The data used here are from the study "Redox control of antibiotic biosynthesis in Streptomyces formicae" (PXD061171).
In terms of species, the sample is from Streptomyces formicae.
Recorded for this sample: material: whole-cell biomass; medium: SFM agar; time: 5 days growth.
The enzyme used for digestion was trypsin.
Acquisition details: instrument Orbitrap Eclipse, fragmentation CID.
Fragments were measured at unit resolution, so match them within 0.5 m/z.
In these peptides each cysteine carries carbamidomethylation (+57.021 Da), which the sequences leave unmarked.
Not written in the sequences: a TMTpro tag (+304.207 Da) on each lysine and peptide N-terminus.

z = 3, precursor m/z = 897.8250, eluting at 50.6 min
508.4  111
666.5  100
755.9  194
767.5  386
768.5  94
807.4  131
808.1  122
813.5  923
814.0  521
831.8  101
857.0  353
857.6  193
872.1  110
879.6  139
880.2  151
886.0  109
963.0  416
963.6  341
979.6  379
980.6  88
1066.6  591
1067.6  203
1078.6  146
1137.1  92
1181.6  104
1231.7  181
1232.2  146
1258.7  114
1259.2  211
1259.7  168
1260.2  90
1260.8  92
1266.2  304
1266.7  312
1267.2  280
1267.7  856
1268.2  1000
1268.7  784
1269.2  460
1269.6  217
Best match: NTSQTLEKDSPDTSAGK [very strong]
Chemical formula: C95[13C]21H194N24[15N]6O41
Theoretical neutral mass: 2690.4544 Da
Precursor mass error: -0.5 ppm
Matched intensity: 39%
Bonds covered: 9 of 16
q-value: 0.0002
From protein: Alkaline shock protein 23 (KY5_1753c, A0A291Q4V4)
Protein positions: 8-24
Neutral mass: 2690.453 Da
Order taken from the database: T2-L6, P11-D12, S14-A15, G16-K17
Ions assigned:
mz,ion
508.4,y2
666.5,y4
755.9,b8++
767.5,y5
768.5,y5 13C
807.4,y10++
813.5,b9++
857.0,b10++
872.1,y11++
963.0,b12++
979.6,y7
980.6,y7 13C
1066.6,y8
1067.6,y8 13C
1078.6,b7
1137.1,y16++
1181.6,y9